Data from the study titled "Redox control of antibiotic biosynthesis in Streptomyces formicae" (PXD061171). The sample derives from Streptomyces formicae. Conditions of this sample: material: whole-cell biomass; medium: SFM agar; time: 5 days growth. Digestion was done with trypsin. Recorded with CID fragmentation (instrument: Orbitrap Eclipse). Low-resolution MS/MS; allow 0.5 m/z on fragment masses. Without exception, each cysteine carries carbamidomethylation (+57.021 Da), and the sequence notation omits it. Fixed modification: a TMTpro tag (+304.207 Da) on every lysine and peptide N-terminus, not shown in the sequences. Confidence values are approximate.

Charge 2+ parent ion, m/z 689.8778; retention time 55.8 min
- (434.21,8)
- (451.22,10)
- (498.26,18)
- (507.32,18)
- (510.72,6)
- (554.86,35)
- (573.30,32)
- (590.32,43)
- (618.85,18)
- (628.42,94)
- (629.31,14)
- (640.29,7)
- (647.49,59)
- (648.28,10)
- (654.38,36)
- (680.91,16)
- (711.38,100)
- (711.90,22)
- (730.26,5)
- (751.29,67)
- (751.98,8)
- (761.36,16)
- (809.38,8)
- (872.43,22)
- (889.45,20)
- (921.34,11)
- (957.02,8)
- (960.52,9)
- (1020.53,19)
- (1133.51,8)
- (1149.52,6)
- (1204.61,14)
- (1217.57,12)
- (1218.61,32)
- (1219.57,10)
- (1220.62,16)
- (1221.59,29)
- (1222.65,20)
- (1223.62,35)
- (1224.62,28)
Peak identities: 628.42 -> y6, 872.43 -> y8 +ED, 507.32 -> b2 +SD, 751.29 -> b4 +ED, 921.34 -> b6 +GL, 1020.53 -> b7 +V, 1133.51 -> b8 +I, 1204.61 -> b9 +A, 680.91 -> precursor-H2O(2+), 629.31 -> y6 isotope
Interpretation: SDEDGLVIAR (0.99)
Chemical formula: C52[13C]7H100N14[15N]2O21; Calculated monoisotopic mass: 1377.7424 Da; Error: -1.0 ppm; Matched intensity: 30%; Cleavages seen: 6 of 9; Measured neutral mass: 1377.741 Da